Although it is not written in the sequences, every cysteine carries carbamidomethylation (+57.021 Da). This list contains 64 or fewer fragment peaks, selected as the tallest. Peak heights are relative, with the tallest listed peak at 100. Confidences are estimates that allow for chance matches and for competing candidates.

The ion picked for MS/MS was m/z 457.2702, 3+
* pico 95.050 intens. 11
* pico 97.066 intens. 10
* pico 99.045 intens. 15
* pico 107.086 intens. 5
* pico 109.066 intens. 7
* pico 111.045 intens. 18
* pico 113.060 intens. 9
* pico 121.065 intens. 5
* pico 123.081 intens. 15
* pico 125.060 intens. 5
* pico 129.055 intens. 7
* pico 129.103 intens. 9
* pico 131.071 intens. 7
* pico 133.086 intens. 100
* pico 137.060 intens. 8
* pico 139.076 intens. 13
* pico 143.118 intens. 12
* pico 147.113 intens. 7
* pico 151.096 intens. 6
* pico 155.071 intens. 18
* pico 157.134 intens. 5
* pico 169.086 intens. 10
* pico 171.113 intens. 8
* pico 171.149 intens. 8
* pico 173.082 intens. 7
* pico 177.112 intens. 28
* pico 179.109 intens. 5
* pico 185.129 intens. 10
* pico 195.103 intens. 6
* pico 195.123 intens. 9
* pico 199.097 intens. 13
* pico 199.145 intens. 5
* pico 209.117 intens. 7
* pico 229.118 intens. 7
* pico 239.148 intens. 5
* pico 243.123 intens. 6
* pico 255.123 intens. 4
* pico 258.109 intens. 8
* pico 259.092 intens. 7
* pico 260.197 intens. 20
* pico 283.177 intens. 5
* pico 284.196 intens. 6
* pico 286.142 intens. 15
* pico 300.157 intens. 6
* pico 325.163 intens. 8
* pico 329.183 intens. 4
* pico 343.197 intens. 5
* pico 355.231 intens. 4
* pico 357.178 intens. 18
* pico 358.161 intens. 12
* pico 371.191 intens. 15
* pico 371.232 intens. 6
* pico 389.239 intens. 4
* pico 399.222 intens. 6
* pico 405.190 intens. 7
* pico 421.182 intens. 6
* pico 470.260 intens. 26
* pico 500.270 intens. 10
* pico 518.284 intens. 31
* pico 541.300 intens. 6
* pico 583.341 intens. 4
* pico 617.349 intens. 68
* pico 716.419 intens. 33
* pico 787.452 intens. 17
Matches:
1. IADAVLAVVEELK (0.99)
Mods: none
Chemical formula: C62H108N14O20
Monoisotopic mass: 1368.7864 Da
Intensity explained: 45%
Backbone bonds with an ion: 11 of 12
Organism: Pseudomonas aeruginosa
Order not shown by the fragments: I1-A2
Labelled peaks: y1-H2O+ (129.103), y1+ (147.113), a2+ (157.134), b2+ (185.129), y3++ (195.123), ADA internal (258.109), y2+ (260.197), AVL internal (284.196), DAV internal (286.142), b3+ (300.157), a4+ (343.197), ADAV internal (357.178), VEE internal (358.161), b4+ (371.191), y3-H2O+ (371.232), y3+ (389.239), DAVL internal (399.222), b5+ (470.260), y4-H2O+ (500.270), y4+ (518.284), b6+ (583.341), y5+ (617.349), y6+ (716.419), y7+ (787.452)

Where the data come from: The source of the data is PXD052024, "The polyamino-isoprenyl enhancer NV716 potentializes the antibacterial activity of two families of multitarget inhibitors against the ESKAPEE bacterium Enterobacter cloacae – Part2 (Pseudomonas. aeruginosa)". Taxon: Pseudomonas aeruginosa BWHPSA046. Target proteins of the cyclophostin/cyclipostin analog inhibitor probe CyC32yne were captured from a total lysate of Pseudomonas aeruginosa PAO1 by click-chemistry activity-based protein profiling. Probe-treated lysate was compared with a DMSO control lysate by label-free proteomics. Sample details: strain: PAO1; material: total cell lysate; extract: streptavidin enrichment of desthiobiotin-clicked proteins. Enzyme: trypsin. Source instrument: Q Exactive Plus. Fragments with a clear isotope pattern were recalculated as singly charged ions.